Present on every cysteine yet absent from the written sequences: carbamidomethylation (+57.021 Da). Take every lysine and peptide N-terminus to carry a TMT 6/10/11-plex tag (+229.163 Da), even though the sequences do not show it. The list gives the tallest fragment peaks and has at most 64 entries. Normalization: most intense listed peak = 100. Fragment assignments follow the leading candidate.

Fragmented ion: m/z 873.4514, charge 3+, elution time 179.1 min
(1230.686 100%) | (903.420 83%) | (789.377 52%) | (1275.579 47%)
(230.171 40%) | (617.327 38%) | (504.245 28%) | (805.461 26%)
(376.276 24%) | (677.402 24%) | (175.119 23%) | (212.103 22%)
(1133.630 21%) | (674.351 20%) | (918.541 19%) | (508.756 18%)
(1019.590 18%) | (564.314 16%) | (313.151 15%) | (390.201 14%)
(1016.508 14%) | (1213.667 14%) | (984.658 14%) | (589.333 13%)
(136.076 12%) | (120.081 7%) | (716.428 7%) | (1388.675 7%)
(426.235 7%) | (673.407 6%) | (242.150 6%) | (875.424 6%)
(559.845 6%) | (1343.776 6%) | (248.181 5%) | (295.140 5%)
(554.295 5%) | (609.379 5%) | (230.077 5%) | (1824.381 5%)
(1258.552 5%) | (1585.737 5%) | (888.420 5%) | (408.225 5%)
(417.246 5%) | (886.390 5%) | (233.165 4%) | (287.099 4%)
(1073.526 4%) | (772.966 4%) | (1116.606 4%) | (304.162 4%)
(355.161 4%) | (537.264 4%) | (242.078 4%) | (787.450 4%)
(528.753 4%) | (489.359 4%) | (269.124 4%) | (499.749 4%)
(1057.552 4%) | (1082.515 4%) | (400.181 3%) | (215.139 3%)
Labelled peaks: y1+ +R (175.119), y2+ +E (304.162), y3+ +L (417.246), y4+ +F (564.314), y5+ +I (677.402), y6+ +Q (805.461), y7+ +L (918.541), y8+ +T (1019.590), y9+ +N (1133.630), y10+ +P (1230.686), y11+ +L (1343.776), b1+ +C (390.201), b2+ +N (504.245), b3+ +L (617.327), b4+ +G (674.351), b5+ +D (789.377), b6+ +N (903.420), b7+ +L (1016.508), b8+ +G (1073.526), b10+ +SD (1275.579), b11+ +L (1388.675), y6-H2O+ (787.450), y9-NH3+ (1116.606), y10-NH3+ (1213.667), b6-NH3+ (886.390), b10-NH3+ (1258.552), a3+ (589.333), a6+ (875.424), PN internal (212.103), TL internal (215.139), DN internal (230.077), LQ internal (242.150), GDN internal (287.099), PNT-H2O internal (295.140), PNT internal (313.151), NLGD internal (400.181), LPNT internal (426.235), PNTLQ internal (554.295), imm F (120.081), cleaved tag (230.171)
ID: CNLGDNLGSDLPNTLQIFLER
Confidence in the match: 99%
Calculated mass: 2617.3373 Da
Precursor error: -1.9 ppm
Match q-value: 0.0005
Source protein: Cullin-associated NEDD8-dissociated protein 1 (CAND1, Q86VP6)
Measured neutral mass: 2617.332 Da

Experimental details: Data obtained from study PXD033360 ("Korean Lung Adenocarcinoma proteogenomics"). Sample species: Homo sapiens. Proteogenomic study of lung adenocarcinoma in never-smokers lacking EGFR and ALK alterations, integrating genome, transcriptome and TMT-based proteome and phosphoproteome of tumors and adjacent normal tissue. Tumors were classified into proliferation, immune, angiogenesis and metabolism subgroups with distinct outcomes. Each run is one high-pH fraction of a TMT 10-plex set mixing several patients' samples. The peptides come from proteins digested with trypsin. Mass spectrometer Q Exactive, fragmentation HCD.